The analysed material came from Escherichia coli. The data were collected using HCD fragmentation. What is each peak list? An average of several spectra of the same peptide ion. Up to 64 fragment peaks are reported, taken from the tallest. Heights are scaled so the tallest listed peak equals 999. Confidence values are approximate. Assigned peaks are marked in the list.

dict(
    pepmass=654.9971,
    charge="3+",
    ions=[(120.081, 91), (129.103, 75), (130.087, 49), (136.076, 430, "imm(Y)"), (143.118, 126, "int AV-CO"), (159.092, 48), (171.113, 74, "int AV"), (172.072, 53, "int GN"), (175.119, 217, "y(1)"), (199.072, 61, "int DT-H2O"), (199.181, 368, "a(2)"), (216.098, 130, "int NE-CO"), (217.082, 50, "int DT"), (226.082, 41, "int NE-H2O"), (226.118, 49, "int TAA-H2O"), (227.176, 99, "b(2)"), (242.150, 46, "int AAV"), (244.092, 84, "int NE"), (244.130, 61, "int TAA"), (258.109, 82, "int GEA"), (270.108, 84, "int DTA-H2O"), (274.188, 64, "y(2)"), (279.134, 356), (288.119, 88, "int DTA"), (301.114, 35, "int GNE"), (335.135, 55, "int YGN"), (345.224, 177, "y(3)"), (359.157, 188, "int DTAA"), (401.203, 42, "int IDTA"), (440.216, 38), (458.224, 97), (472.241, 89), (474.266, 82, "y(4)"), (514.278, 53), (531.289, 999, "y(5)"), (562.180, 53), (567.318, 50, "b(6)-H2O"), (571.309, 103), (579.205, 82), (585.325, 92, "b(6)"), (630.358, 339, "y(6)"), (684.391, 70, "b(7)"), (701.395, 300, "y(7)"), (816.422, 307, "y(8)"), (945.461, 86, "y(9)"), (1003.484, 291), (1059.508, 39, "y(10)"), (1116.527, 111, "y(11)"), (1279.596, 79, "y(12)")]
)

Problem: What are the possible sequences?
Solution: LIDTAAVYGNEDAVGEAVR
ID confidence: almost certain
Also possible: none found

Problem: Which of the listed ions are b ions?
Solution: b2, b6 and b7.

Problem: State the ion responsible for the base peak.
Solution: The peak at m/z 531.289 comes from y(5), that is, the last 5 residues (GEAVR), charge 1+.

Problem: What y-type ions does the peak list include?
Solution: y1, y2, y3, y4, y5, y6, y7, y8, y9, y10, y11 and y12.